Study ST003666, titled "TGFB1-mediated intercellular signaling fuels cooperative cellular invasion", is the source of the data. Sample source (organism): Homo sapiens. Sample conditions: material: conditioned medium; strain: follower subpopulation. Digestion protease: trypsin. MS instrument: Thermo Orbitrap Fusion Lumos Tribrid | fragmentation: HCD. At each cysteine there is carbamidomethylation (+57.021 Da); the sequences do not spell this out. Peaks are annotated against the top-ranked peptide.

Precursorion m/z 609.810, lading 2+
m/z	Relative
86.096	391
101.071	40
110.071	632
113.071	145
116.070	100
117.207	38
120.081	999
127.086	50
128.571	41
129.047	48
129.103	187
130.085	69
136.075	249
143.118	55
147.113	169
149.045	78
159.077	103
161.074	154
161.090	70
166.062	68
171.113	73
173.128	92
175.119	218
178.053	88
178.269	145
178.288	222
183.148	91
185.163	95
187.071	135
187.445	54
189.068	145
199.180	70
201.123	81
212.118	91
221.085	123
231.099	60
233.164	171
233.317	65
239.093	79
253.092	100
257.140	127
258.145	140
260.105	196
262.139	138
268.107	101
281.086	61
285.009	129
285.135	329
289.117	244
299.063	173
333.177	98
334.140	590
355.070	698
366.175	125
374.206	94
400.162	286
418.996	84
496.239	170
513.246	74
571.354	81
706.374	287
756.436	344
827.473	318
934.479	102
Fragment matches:
mz,ion
86.096,imm L/I
110.071,imm H
120.081,imm F
129.103,y1-18
130.085,y1-17
136.075,imm Y
147.113,y1
257.140,a2
262.139,y2
285.135,b2
333.177,y3
366.175,internal HDI
374.206,internal PIY
400.162,b3
496.239,y4
513.246,b4
706.374,y6
934.479,y8
Top candidate: FHDIPIYADK
Posterior probability: 0.99
Mods: none
Explained intensity: 42%
Backbone bonds with an ion: 7 of 9
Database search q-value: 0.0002
Taxon: Homo sapiens
Residues whose order the peaks leave open: F1-H2, P5-I6